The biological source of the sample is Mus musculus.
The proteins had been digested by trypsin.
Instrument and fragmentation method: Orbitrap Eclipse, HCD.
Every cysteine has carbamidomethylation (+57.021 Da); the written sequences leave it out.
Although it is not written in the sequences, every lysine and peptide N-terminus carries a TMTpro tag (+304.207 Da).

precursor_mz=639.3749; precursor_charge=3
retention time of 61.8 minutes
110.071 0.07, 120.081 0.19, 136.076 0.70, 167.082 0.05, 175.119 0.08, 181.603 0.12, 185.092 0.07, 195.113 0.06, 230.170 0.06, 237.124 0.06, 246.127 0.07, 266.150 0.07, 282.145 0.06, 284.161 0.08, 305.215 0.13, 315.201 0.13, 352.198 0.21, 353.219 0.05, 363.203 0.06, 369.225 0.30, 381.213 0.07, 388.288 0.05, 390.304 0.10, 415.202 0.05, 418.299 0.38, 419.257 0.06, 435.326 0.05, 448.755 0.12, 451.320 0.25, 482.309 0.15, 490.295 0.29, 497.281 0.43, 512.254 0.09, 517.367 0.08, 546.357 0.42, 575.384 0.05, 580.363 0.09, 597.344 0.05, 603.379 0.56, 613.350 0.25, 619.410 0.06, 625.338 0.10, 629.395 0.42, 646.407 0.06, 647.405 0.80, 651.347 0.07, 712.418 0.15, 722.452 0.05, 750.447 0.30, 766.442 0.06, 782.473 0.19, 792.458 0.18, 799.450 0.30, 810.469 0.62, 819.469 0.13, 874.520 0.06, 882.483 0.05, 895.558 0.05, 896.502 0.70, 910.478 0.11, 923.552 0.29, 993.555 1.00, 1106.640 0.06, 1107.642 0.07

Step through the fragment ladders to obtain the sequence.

Precursor m/z 639.3749, charge 3+, neutral mass 1915.103 Da.

y series, reading in from the C-terminus, initial value water plus a proton (19.018):
y1 175.119: +156.101 = R
y3 369.225: +194.106 = a mass that would fit P + P
y4 482.309: +113.084 = L/I
y5 613.350: +131.041 = M
y6 712.418: +99.068 = V
y7 799.450: +87.032 = S
y8 896.502: +97.052 = P
y9 993.555: +97.053 = P
y10 1106.640: +113.085 = L/I
Delta (MH+ - last y): 809.47 = residues not identified by this step

We read the b series from the N-terminus, starting from a proton (1.007):
b1 418.299: +417.292 = L/I with the terminal +304.21
b2 546.357: +128.058 = Q
b3 647.405: +101.048 = T
b4 810.469: +163.064 = Y
b5 923.552: +113.083 = L/I

Sequence with mass gaps: LQTYLPPSVML[194.106]R. Leu and Ile weigh the same, so both are written L.

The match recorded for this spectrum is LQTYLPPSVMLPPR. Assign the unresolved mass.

- PP: calculated 194.106, observed 194.106
Its calculated mass is 1915.093 Da, and the precursor gives 1915.103.

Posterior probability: 99%
Identified fragments: y1 at 175.119, y3 at 369.225, y4 at 482.309, y5 at 613.350, y6 at 712.418, y7 at 799.450, y8 at 896.502, y8^2 at 448.755, y9 at 993.555, y9^2 at 497.281, y10 at 1106.640, b1 at 418.299, b2 at 546.357, b3 at 647.405, b4 at 810.469, b5 at 923.552, y3-NH3 at 352.198, b3-H2O at 629.395, b4-H2O at 792.458, a1 at 390.304, a3 at 619.410, a4 at 782.473, a5 at 895.558, int. PS-H2O at 167.082, int. PS at 185.092, int. PP at 195.113, int. PSV-H2O at 266.150, int. PPS at 282.145, int. PSV at 284.161, int. PPSV at 381.213, int. PSVM at 415.202, int. PPSVM at 512.254, int. PPSVML at 625.338, Imm-Y at 136.076, tag ion at 305.215, y10+i at 1107.642